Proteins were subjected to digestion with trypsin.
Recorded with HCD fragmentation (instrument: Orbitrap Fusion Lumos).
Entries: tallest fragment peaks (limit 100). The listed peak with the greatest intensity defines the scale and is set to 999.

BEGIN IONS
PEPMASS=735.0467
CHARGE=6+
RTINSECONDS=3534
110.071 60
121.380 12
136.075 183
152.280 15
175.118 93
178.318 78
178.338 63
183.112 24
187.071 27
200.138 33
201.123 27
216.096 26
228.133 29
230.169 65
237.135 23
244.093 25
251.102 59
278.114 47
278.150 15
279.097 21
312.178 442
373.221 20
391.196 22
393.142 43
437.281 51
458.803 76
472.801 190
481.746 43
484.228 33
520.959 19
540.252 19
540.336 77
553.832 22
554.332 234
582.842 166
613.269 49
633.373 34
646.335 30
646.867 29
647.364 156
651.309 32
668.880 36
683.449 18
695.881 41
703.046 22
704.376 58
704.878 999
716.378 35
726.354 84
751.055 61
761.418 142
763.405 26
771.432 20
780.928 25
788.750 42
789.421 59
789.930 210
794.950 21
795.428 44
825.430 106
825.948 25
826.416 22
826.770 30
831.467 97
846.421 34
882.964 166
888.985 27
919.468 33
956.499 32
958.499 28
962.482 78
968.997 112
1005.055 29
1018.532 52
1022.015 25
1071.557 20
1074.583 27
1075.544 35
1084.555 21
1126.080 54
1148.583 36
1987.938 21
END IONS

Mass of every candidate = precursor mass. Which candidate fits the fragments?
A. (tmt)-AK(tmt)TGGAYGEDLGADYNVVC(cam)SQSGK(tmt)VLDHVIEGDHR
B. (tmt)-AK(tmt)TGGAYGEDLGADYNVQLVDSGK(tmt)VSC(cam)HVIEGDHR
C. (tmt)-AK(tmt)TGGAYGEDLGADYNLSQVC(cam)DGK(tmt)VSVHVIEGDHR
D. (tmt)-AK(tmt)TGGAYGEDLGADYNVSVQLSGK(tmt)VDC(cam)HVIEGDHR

The answer is C. Compare the matched b and y ions: 21 for A, 21 for B, 28 for C and 21 for D.

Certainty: near certain
Interpreted peaks: 175.118 = y1; 312.178 = y2; 484.228 = y4; 613.269 = y5; 726.354 = y6; 825.430 = y7; 962.482 = y8; 481.746 = y8 2+; 1148.583 = y10; 831.467 = y13 2+; 888.985 = y14 2+; 968.997 = y15 2+; 646.335 = y15 3+; 1018.532 = y16 2+; 1126.080 = y18 2+; 751.055 = y18 3+; 788.750 = y19 3+; 826.770 = y20 3+; 919.468 = y22 3+; 437.281 = b5 2+; 472.801 = b6 2+; 554.332 = b7 2+; 582.842 = b8 2+; 647.364 = b9 2+; 704.878 = b10 2+; 761.418 = b11 2+; 789.930 = b12 2+; 882.964 = b14 2+; 780.928 = b12-H2O 2+; 183.112 = internal LS-H2O; 187.071 = internal GE; 200.138 = internal NL-CO; 201.123 = internal LS; 216.096 = internal SQ; 228.133 = internal NL; 237.135 = internal VH; 244.093 = internal GAD; 251.102 = internal DY-CO; 278.114 = internal YN; 279.097 = internal DY; 391.196 = internal YNL; 393.142 = internal DYN; 110.071 = imm(H); 136.075 = imm(Y); 230.169 = intact tag